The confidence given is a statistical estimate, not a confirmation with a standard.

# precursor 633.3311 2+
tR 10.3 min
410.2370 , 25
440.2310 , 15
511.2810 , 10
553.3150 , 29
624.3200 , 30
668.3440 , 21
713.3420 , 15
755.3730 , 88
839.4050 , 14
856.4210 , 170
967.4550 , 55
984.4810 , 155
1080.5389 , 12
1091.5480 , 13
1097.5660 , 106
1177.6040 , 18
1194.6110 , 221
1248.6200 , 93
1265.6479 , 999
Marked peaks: 440.2310 (y(3)); 553.3150 (y(4)); 668.3440 (y(5)); 755.3730 (y(6)); 856.4210 (y(7)); 984.4810 (y(8)); 1097.5660 (y(9)); 1194.6110 (y(10)); 410.2370 (b(4)); 511.2810 (b(5)); 713.3420 (b(7)); 1091.5480 (b(10)); 839.4050 (y(7)-NH3); 967.4550 (y(8)-NH3); 1080.5389 (y(9)-NH3); 1177.6040 (y(10)-NH3); 624.3200 (parent-H2O 2+); 1265.6479 (parent)
Peptide call: APLQTSDLHQR
Reliability: firm, 99%
Runners-up: none close
Theoretical neutral mass: 1264.6524 Da
Mass error: -3.8 ppm
Share of listed intensity explained: 96%
Neutral mass: 1264.648 Da

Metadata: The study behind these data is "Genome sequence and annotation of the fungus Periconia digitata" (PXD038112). Source organism: Periconia digitata. Recorded for this sample: strain: Y3 (CNCM I-4278); material: mycelium. The peptides result from digestion with trypsin. Instrument used: timsTOF Pro.